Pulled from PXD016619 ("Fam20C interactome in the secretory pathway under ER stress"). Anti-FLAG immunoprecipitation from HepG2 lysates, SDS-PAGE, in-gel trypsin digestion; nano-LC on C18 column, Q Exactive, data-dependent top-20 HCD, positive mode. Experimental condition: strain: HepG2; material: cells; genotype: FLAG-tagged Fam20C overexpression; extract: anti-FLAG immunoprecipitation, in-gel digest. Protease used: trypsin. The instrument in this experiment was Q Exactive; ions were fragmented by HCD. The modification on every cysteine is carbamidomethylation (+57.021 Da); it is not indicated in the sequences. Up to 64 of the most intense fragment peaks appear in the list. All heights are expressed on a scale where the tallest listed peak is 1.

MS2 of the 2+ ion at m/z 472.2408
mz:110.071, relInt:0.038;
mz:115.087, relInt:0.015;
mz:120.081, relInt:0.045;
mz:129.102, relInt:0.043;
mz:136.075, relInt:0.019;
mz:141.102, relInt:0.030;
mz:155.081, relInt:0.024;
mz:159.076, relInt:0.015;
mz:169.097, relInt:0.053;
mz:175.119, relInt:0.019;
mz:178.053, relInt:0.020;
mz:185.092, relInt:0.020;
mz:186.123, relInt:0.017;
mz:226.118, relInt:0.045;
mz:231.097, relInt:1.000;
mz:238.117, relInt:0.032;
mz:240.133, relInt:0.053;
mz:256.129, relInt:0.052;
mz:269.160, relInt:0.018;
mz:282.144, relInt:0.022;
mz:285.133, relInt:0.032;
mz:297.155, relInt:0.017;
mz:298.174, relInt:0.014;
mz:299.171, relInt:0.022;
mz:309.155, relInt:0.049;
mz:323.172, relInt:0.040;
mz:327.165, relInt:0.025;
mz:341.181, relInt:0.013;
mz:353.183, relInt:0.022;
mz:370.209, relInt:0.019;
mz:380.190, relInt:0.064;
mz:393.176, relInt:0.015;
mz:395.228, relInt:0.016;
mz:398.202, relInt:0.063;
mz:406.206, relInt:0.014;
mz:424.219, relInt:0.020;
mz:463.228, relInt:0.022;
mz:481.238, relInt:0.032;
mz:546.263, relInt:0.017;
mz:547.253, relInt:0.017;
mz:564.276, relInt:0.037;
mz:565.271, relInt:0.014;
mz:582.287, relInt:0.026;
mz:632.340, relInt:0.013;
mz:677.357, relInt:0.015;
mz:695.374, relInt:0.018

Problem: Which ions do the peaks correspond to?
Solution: y2 +PD (231.10); b2 +TG (159.08); b3 +P (256.13); b4 +A (327.17); b5 +A (398.20); b3-H2O (238.12); b4-H2O (309.16); b5-H2O (380.19); b6-H2O (481.24); b7-H2O (582.29); b8-H2O (695.37); a4 (299.17); a5 (370.21); int. PA-CO (141.10); int. GP (155.08); int. PA (169.10); int. GPA (226.12); int. PAA (240.13); int. GPAA (297.16); int. PAAT (341.18)

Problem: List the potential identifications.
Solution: {"TGPAATTLPD": "very high"}

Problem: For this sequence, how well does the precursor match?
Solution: +1.3 ppm, based on a calculated m/z of 472.2402.

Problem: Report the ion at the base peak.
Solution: m/z 231.097 is identified as y2, representing the last 2 residues (PD), charge 1+.

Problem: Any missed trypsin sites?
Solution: It has none.

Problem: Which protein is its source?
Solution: Protein disulfide-isomerase (P4HB, P07237), residues 133 to 142.